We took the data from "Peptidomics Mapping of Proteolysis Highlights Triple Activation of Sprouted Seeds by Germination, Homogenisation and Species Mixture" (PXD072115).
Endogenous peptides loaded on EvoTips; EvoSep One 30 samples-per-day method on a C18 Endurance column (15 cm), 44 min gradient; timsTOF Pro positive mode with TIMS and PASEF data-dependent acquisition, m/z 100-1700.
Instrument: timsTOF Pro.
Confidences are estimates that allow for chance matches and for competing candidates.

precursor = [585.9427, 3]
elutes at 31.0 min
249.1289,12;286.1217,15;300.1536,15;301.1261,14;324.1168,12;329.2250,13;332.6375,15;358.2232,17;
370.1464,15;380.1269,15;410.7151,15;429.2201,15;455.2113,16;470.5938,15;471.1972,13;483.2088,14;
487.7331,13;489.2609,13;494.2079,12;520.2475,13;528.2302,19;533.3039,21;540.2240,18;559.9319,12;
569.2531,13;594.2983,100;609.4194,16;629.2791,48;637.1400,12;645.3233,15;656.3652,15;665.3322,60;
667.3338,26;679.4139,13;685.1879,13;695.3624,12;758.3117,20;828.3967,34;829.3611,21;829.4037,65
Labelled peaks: 594.2983 -> y5; 665.3322 -> y6; 629.2791 -> b6; 828.3967 -> y7; 829.3611 -> b8; 758.3117 -> b7; 540.2240 -> b5-H2O; 300.1536 -> int(ELG); 483.2088 -> b4-H2O; 520.2475 -> y4-NH3
Sequences that fit:
1. EEELGAEAVYAGTNFR (90%)
Modified residues: none; Molecular formula: C76H114N20O28; Theoretical neutral mass: 1754.8111 Da; Bond coverage: 6 of 15; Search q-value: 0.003; Species: Cicer arietinum; Observed mass: 1754.806 Da; Termini: one end was not made by the enzyme